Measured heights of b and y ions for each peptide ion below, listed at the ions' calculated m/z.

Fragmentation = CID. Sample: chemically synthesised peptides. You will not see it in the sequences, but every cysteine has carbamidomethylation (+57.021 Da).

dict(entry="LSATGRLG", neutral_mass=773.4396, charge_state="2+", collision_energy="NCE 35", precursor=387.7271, mz=[201.123, 272.160, 287.669, 331.185, 345.224, 373.208, 402.246, 430.230, 503.294, 574.331, 661.363], h=[400, 50, 70, 20, 100, 210, 420, 30, 400, 999, 230], label=["b2", "b3", "y6^2", "y7^2", "y3", "b4", "y4", "b5", "y5", "y6", "y7"])

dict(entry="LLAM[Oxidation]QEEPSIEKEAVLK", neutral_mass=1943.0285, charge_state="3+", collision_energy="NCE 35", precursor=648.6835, mz=[227.175, 298.213, 445.248, 557.329, 559.345, 573.307, 621.851, 686.372, 687.440, 750.401, 816.483, 823.919, 831.392, 859.438, 915.979, 1113.651], h=[50, 20, 20, 160, 10, 430, 70, 100, 40, 200, 20, 210, 30, 999, 70, 20], label=["b2", "b3", "b4", "y10^2", "y5", "b5", "y11^2", "y12^2", "y6", "y13^2", "y7", "y14^2", "b7", "y15^2", "y16^2", "y10"])

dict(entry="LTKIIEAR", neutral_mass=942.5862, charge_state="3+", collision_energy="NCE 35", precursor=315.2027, mz=[175.119, 215.139, 244.645, 246.156, 285.205, 343.234, 349.726, 365.235, 375.199, 415.758, 456.318, 488.283, 601.367], h=[20, 60, 20, 90, 30, 20, 20, 220, 160, 999, 30, 40, 50], label=["y1", "b2", "y4^2", "y2", "b5^2", "b3", "b6^2", "y6^2", "y3", "y7^2", "b4", "y4", "y5"])

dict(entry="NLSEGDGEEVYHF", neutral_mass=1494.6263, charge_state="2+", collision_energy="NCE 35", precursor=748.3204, mz=[228.134, 303.145, 315.166, 444.209, 466.208, 501.230, 526.720, 565.277, 591.241, 616.257, 634.757, 665.781, 673.279, 691.299, 694.320, 802.321, 823.362, 880.384, 931.364, 995.411, 1030.432, 1052.432, 1181.475, 1193.496, 1268.507], h=[180, 120, 70, 40, 210, 40, 30, 320, 40, 120, 320, 170, 60, 110, 290, 80, 60, 300, 150, 150, 80, 559, 270, 40, 999], label=["b2", "y2", "b3", "b4", "y3", "b5", "y9^2", "y4", "y10^2", "b6", "y11^2", "b12^2", "b7", "y12^2", "y5", "b8", "y6", "y7", "b9", "y8", "b10", "y9", "y10", "b11", "y11"])

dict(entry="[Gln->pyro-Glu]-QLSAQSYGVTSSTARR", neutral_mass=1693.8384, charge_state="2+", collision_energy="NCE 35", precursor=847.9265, mz=[312.155, 331.220, 383.193, 402.257, 439.246, 467.757, 503.305, 511.251, 549.289, 590.337, 592.805, 598.283, 656.834, 677.369, 692.352, 735.868, 760.871, 761.346, 778.417, 792.410, 818.368, 877.485, 917.436, 934.506, 1018.484, 1097.570, 1105.516, 1184.602, 1520.734], h=[210, 10, 210, 20, 50, 60, 70, 230, 170, 50, 190, 260, 80, 80, 190, 110, 110, 949, 150, 20, 380, 20, 999, 80, 30, 40, 10, 40, 300], label=["b3", "y2", "b4", "y3", "y8^2", "y9^2", "y4", "b5", "y10^2", "y5", "y11^2", "b6", "y12^2", "y6", "y13^2", "y14^2", "b15^2", "b7", "y7", "y15^2", "b8", "y8", "b9", "y9", "b10", "y10", "b11", "y11", "b15"])

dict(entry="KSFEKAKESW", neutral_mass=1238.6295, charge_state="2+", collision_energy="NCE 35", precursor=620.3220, mz=[205.097, 216.134, 292.129, 310.674, 346.192, 363.203, 374.703, 410.240, 421.172, 439.224, 474.761, 492.245, 512.759, 518.277, 549.267, 556.275, 691.377, 748.399, 819.472, 877.441, 948.515, 1024.510, 1035.547, 1111.542], h=[130, 70, 240, 30, 40, 40, 10, 50, 40, 40, 130, 140, 160, 659, 160, 999, 80, 270, 240, 110, 200, 230, 40, 420], label=["y1", "b2", "y2", "b5^2", "b6^2", "b3", "y6^2", "b7^2", "y3", "y7^2", "b8^2", "b4", "y8^2", "b9^2", "y4", "y9^2", "b6", "y6", "b7", "y7", "b8", "y8", "b9", "y9"])

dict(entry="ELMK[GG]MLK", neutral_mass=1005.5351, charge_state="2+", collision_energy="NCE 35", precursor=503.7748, mz=[147.113, 243.134, 260.197, 308.660, 317.191, 374.174, 382.712, 391.237, 430.722, 439.254, 616.312, 633.375, 747.353, 764.416, 860.437, 877.500], h=[110, 340, 360, 10, 20, 220, 609, 999, 60, 200, 639, 809, 150, 799, 500, 40], label=["y1", "b2", "y2", "b4^2", "y4^2", "b3", "y5^2", "y3", "b6^2", "y6^2", "b4", "y4", "b5", "y5", "b6", "y6"])

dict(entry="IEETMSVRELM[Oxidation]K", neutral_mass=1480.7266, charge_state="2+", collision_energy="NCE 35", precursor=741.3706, mz=[243.134, 294.148, 538.258, 555.786, 620.307, 684.828, 691.297, 692.376, 791.444, 878.476, 946.466, 1009.517, 1075.509, 1110.565, 1188.593, 1239.607, 1335.628], h=[91, 91, 91, 454, 999, 454, 91, 363, 91, 454, 182, 363, 363, 182, 545, 182, 272], label=["b2", "y2", "b9^2", "y9^2", "y10^2", "y11^2", "b6", "y5", "y6", "y7", "b8", "y8", "b9", "y9", "b10", "y10", "b11"])

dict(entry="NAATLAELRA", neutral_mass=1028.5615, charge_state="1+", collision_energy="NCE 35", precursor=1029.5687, mz=[358.172, 359.240, 471.256, 488.283, 542.293, 559.320, 671.336, 672.404, 773.452, 784.420, 844.489, 915.526, 940.521], h=[30, 310, 60, 30, 100, 40, 110, 90, 60, 70, 120, 100, 999], label=["b4", "y3", "b5", "y4", "b6", "y5", "b7", "y6", "y7", "b8", "y8", "y9", "b9"])

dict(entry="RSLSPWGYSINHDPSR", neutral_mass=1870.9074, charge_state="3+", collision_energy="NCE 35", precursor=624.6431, mz=[244.140, 306.148, 357.224, 359.204, 363.170, 364.198, 392.709, 419.712, 444.257, 463.228, 474.231, 517.756, 541.309, 544.760, 573.270, 574.298, 611.290, 666.310, 699.849, 714.836, 725.333, 727.389, 757.363, 784.410, 805.889, 814.894, 838.417, 849.405, 858.410, 925.449, 947.473, 1034.505, 1145.533, 1147.589, 1261.632], h=[10, 30, 20, 460, 40, 20, 30, 20, 80, 70, 120, 50, 30, 50, 60, 50, 150, 20, 100, 30, 180, 80, 999, 170, 40, 70, 70, 80, 30, 70, 70, 60, 20, 40, 40], label=["b2", "y5^2", "b3", "y3", "y6^2", "b6^2", "b7^2", "y7^2", "b4", "y8^2", "y4", "b9^2", "b5", "y9^2", "y10^2", "b10^2", "y5", "y11^2", "b12^2", "y12^2", "y6", "b6", "b13^2", "b7", "b14^2", "y14^2", "y7", "b15^2", "y15^2", "y8", "b8", "b9", "y10", "b10", "b11"])

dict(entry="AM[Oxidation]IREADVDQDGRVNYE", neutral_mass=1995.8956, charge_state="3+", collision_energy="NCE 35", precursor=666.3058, mz=[311.124, 402.189, 425.167, 426.696, 451.724, 490.725, 509.237, 524.235, 548.239, 573.266, 597.773, 617.308, 630.780, 655.286, 680.336, 688.345, 737.358, 755.326, 786.875, 803.372, 833.377, 843.897, 852.385, 889.919, 902.440, 925.429, 963.437, 980.443, 1017.467, 1095.470], h=[110, 30, 40, 20, 40, 30, 90, 50, 40, 130, 30, 559, 170, 160, 10, 30, 410, 20, 410, 50, 30, 999, 110, 20, 90, 709, 30, 20, 40, 20], label=["y2", "b7^2", "y3", "y7^2", "b8^2", "y8^2", "b9^2", "y4", "y9^2", "b10^2", "y10^2", "b5", "b11^2", "y11^2", "y5", "b6", "y6", "y13^2", "b14^2", "b7", "y14^2", "b15^2", "y7", "y15^2", "b8", "b16^2", "y16^2", "y8", "b9", "y9"])